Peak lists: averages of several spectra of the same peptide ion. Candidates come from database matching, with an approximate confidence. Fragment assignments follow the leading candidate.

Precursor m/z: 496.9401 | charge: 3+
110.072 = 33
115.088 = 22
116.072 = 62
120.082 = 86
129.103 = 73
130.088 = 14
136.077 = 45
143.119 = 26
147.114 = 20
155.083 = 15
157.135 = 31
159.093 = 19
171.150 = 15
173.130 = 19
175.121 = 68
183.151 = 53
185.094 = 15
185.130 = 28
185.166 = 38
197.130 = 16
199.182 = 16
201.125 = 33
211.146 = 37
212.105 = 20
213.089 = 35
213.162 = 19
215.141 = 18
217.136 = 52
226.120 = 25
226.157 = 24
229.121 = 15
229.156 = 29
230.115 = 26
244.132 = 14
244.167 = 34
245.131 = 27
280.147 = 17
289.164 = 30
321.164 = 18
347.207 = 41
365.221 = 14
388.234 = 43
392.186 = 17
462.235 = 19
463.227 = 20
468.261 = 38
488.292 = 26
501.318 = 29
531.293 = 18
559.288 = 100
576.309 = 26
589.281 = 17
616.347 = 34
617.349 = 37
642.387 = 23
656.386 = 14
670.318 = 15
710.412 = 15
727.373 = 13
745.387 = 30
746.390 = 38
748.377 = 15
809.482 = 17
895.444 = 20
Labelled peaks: 175.12 y1 +R; 347.21 y3 +TA; 462.24 y4 +D; 559.29 y5 +P; 280.15 y5^2+; 185.13 b2 +LA; 463.23 b4 +DY; 576.31 b5 +L; 670.32 y6-NH3; 157.14 a2; 392.19 internal-DYL; 136.08 Imm-Y
Proposed peptide: LADYLLLQPDTAR
Est. probability: 99%
Source protein: Uncharacterized HTH-type transcriptional regulator YfhH (yfhH, P37767)
Location: 21-33
Species: Escherichia coli

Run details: The sample comes from Escherichia coli. The method of fragmentation was HCD.